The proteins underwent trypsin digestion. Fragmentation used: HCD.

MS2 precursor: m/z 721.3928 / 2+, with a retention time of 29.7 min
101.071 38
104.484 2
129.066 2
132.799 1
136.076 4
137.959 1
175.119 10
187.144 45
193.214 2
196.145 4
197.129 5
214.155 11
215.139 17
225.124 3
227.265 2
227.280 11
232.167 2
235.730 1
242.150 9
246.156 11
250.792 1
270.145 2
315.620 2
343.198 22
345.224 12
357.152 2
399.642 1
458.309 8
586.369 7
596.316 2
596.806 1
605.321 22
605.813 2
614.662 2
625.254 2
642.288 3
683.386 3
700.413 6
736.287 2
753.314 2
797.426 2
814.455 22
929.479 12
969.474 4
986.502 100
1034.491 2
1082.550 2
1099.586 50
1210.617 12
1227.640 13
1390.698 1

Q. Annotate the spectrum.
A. 175.119 -> y1 +R | 246.156 -> y2 +A | 345.224 -> y3 +V | 458.309 -> y4 +I | 586.369 -> y5 +Q | 700.413 -> y6 +N | 814.455 -> y7 +N | 929.479 -> y8 +D | 986.502 -> y9 +G | 1099.586 -> y10 +I | 1227.640 -> y11 +Q | 215.139 -> b2 +TL | 343.198 -> b3 +Q | 683.386 -> y6-NH3 | 797.426 -> y7-NH3 | 969.474 -> y9-NH3 | 1082.550 -> y10-NH3 | 1210.617 -> y11-NH3 | 605.321 -> y11-H2O++ | 605.813 -> y11-NH3++ | 197.129 -> b2-H2O | 187.144 -> a2 | 214.155 -> int LQ-CO | 242.150 -> int LQ | 357.152 -> int NNQ | 101.071 -> Q immonium

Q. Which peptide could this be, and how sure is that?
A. TLQIGDNNQIVAR
Chance of being right: 0.99
Could also be: nothing close

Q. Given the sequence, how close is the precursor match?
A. The deviation from the calculated m/z of 721.3915 is +1.8 ppm.

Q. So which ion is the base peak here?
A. The peak at m/z 986.502 comes from y9, that is, the last 9 residues (GDNNQIVAR), charge 1+.

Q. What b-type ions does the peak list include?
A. b2 and b3.

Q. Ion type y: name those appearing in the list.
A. y1, y2, y3, y4, y5, y6, y7, y8, y9, y10 and y11.